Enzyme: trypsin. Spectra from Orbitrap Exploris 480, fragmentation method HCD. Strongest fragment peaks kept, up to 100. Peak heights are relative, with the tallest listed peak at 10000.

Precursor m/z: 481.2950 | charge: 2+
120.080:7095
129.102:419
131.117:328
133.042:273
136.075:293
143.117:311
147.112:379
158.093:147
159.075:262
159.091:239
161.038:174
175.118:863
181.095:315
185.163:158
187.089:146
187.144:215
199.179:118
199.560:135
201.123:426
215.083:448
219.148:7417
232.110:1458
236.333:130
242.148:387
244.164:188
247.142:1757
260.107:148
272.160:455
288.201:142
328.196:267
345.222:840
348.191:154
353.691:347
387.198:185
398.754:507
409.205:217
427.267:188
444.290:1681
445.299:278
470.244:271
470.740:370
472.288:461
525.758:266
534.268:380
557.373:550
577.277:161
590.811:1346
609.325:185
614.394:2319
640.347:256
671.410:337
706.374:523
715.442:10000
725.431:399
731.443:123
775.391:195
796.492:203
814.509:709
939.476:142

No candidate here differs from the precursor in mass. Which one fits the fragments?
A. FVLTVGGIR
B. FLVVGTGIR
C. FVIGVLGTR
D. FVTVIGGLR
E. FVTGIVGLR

Answer: E, FVTGIVGLR.

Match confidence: 99%
Assigned peaks: imm. F at 120.08 | y1-NH3 at 158.09 | int. TG at 159.08 | y1 at 175.12 | int. VT at 201.12 | a2 at 219.15 | b2 at 247.14 | int. TGI at 272.16 | y2 at 288.20 | y3-NH3 at 328.20 | y3 at 345.22 | b3 at 348.19 | b4-H2O at 387.20 | y8-H2O^2 at 398.75 | y4-NH3 at 427.27 | y4 at 444.29 | precursor-H2O^2 at 472.29 | y5 at 557.37 | y6 at 614.39 | y7 at 715.44 | y8-H2O at 796.49 | y8 at 814.51